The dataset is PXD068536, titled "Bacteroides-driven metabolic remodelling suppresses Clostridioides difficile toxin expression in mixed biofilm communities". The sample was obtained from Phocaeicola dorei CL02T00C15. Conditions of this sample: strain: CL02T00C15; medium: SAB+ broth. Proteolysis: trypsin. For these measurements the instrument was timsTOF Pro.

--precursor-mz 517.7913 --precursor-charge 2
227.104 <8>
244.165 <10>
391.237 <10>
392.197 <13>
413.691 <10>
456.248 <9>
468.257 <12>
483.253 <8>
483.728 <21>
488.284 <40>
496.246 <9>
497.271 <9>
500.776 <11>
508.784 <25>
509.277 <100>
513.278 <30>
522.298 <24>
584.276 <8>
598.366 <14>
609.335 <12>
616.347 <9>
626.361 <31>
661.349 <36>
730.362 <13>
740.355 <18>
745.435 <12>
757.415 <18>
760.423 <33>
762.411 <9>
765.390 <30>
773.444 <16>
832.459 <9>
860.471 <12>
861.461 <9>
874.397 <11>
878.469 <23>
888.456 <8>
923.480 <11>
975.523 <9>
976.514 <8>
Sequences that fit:
* RINELFSR, confident, 99%
Elemental formula: C45H75N15O13; Calculated monoisotopic mass: 1033.5669 Da; Organism: Phocaeicola dorei; Neutral mass: 1033.568 Da
Annotated peaks:
392.197	y3-NH3
496.246	b4-NH3
508.784	precursor-H2O(2+)
509.277	precursor-NH3(2+)
513.278	b4
522.298	y4
598.366	a5
609.335	b5-NH3
626.361	b5
745.435	a6
765.390	y6
773.444	b6
860.471	b7
861.461	y7-NH3
878.469	y7